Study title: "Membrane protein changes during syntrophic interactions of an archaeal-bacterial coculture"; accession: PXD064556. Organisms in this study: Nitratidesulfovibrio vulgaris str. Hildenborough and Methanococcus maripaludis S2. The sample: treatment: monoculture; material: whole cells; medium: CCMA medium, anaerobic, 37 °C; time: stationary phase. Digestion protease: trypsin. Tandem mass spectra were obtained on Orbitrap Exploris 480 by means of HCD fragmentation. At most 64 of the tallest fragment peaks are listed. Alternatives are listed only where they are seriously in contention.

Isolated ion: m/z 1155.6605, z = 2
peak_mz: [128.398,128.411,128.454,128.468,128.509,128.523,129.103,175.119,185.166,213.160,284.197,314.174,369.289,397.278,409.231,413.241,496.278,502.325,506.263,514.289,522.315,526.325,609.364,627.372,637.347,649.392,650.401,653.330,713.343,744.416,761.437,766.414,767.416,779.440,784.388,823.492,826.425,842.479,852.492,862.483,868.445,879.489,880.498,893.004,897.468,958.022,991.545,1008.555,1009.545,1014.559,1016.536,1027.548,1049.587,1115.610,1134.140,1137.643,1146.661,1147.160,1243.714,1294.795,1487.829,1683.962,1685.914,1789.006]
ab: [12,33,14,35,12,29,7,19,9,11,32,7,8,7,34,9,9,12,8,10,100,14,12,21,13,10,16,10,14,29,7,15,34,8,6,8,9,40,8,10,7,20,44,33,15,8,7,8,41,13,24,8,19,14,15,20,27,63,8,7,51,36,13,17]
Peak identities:
175.119: y(1)
185.166: a(2)
213.160: b(2)
284.197: b(3)
314.174: internal-ALE
369.289: a(4)
397.278: b(4)
409.231: y(3)
522.315: y(4)
526.325: b(5)
609.364: b(6)-H2O
627.372: b(6)
637.347: y(5)
744.416: y(12)++
823.492: b(8)
842.479: y(14)++
879.489: y(7)
893.004: y(15)++
1016.536: y(8)
1049.587: y(18)++
1115.610: y(9)
1146.661: parent-H2O++
1147.160: parent-NH3++
1243.714: y(10)
1294.795: b(12)
1487.829: y(12)
1683.962: y(14)
1789.006: b(16)
Peptide call: VIALETPVPFKVHNKDLPHR - very high
Precursor error: +2.4 ppm; Cleavages seen: 14 of 19; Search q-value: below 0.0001; Protein: Large ribosomal subunit protein uL22 (rpl22, P62649); Location: 52-71; Taxon: Methanococcus maripaludis; Order taken from the database: V1-I2, P7-V8, P9-F10, N14-K15, P18-H19